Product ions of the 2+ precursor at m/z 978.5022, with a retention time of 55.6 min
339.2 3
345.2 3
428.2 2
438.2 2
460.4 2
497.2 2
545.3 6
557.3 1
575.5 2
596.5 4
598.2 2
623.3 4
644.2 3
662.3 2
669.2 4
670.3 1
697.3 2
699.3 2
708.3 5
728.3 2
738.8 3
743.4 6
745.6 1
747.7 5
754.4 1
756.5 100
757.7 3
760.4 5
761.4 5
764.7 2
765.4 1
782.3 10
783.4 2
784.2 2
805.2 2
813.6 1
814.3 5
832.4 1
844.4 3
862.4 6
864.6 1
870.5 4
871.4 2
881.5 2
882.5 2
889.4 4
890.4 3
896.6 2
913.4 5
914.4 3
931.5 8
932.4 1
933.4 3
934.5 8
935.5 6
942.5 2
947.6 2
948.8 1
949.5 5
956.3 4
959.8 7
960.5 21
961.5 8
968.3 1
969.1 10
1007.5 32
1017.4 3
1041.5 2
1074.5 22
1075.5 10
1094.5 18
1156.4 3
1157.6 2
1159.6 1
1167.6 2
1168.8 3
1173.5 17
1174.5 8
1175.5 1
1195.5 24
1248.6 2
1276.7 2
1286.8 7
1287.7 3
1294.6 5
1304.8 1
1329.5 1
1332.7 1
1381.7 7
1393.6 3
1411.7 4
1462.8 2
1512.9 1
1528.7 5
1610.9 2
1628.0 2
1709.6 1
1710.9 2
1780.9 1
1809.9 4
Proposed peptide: SQIVFSVTSPSDYPTTVK
Match confidence: 0.99
Mass error: +0.5 ppm
Matched intensity: 31%
Organism: Acidithiobacillus caldus
Measured neutral mass: 1954.990 Da
Order not fixed by the main ion series: S1-I3, P10-D12, P14-V17
Explained peaks: 545.3 y5; 708.3 y6; 1007.5 y9; 1094.5 y10; 1195.5 y11; 598.2 y11++; 1294.6 y12; 1381.7 y13; 1528.7 y14; 814.3 y15++; 662.3 b6; 761.4 b7; 862.4 b8; 949.5 b9; 1248.6 b12; 1411.7 b13; 1809.9 b17; 743.4 b7-H2O; 844.4 b8-H2O; 931.5 b9-H2O; 1393.6 b13-H2O; 969.1 parent-H2O++

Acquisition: The sample under study is from Acidithiobacillus caldus. Sample details: strain: DSM 8584; genome: GCF_000175575.2; setting: axenic continuous culture, 38 °C; medium: Mackintosh basal salt medium with 5 mM potassium tetrathionate, pH 2.0. Digestion was done with trypsin. The instrument in this experiment was LTQ Orbitrap Elite; ions were fragmented by CID. MS2 resolution: low (0.5 m/z tolerance).